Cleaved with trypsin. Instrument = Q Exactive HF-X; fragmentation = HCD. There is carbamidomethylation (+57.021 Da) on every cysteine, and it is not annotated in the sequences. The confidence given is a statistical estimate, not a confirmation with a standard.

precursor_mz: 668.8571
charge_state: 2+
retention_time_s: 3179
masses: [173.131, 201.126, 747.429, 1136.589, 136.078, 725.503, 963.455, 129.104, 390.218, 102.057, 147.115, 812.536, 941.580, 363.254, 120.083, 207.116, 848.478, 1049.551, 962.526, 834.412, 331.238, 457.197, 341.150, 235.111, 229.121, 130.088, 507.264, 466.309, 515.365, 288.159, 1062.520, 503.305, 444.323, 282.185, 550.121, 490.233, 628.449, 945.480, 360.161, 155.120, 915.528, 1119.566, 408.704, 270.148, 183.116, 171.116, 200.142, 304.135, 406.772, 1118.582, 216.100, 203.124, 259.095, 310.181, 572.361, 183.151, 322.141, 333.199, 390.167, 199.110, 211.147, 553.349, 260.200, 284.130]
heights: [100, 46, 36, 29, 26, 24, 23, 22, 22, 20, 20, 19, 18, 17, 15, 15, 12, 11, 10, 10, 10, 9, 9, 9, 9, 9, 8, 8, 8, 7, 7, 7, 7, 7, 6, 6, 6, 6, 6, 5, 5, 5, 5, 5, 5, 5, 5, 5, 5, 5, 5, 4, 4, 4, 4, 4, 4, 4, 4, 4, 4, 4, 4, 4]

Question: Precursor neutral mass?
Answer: 1335.700 Da, calculated as (m/z − 1.00728) × 2.

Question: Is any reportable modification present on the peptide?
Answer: No modifications to list.

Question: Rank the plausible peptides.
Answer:
#1 SLSSNTPFIGWK - very high

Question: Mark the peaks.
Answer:
147.115 → y1
333.199 → y2
390.218 → y3
503.305 → y4
747.429 → y6
848.478 → y7
962.526 → y8
1049.551 → y9
1136.589 → y10
201.126 → b2
288.159 → b3
834.412 → b8
129.104 → y1-H2O
130.088 → y1-NH3
1118.582 → y10-H2O
1119.566 → y10-NH3
183.116 → b2-H2O
270.148 → b3-H2O
173.131 → a2
171.116 → internal IG
199.110 → internal TP
216.100 → internal NT
390.167 → internal SSNT
120.083 → F immonium
Probably co-isolated: KYSQPTEEVESPLALALK/3 at m/z 668.37, with y2 260.200, y3 331.238, y4 444.323, b4 507.264, y5 515.365, y6 628.449, y7 725.503, y8 812.536, y9 941.580, b8 963.455, b9 1062.520